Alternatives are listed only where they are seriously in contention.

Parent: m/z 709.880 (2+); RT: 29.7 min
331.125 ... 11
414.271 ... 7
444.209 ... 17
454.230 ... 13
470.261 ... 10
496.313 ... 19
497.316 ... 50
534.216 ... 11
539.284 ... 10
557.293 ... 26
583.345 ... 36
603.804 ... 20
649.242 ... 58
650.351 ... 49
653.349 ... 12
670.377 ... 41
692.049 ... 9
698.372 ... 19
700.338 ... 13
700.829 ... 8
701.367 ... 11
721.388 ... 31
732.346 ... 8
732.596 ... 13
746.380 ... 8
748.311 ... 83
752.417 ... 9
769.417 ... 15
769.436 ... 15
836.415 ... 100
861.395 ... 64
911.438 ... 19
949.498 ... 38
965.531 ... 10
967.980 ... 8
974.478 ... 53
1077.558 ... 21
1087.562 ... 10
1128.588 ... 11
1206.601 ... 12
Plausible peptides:
- VLEQLDAPVYGSK (99%)
Molecular formula: C64H103N15O21
Explained intensity: 44%
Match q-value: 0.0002
From protein: Ribonuclease J 2 (rnj2, Q99UJ7)
Protein positions: 88-100
Specificity: one end was not made by the enzyme
Order not fixed by the main ion series: V1-L2, P8-V9, G11-K13
Peaks accounted for:
331.125 ... 11 ?
414.271 ... 7 ?
444.209 ... 17 ?
454.230 ... 13 y4
470.261 ... 10 b4
496.313 ... 19 ?
497.316 ... 50 ?
534.216 ... 11 ?
539.284 ... 10 y10++
557.293 ... 26 ?
583.345 ... 36 b5
603.804 ... 20 y11++
649.242 ... 58 ?
650.351 ... 49 y6
653.349 ... 12 ?
670.377 ... 41 a6
692.049 ... 9 ?
698.372 ... 19 b6
700.338 ... 13 ?
700.829 ... 8 ?
701.367 ... 11 precursor-NH3++
721.388 ... 31 y7
732.346 ... 8 ?
732.596 ... 13 ?
746.380 ... 8 ?
748.311 ... 83 ?
752.417 ... 9 ?
769.417 ... 15 ?
769.436 ... 15 ?
836.415 ... 100 y8
861.395 ... 64 ?
911.438 ... 19 ?
949.498 ... 38 y9
965.531 ... 10 b9
967.980 ... 8 ?
974.478 ... 53 ?
1077.558 ... 21 y10
1087.562 ... 10 ?
1128.588 ... 11 b10
1206.601 ... 12 y11

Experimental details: The sample analysed here came from Staphylococcus aureus. Experimental condition: strain: USA300 JE2; material: cells; medium: tryptic soy agar with 100 mM MgCl2; time: 24 h growth; extract: streptavidin enrichment of probe-labelled proteins. Digestion: trypsin. Mass spectrometer LTQ Orbitrap, fragmentation CID.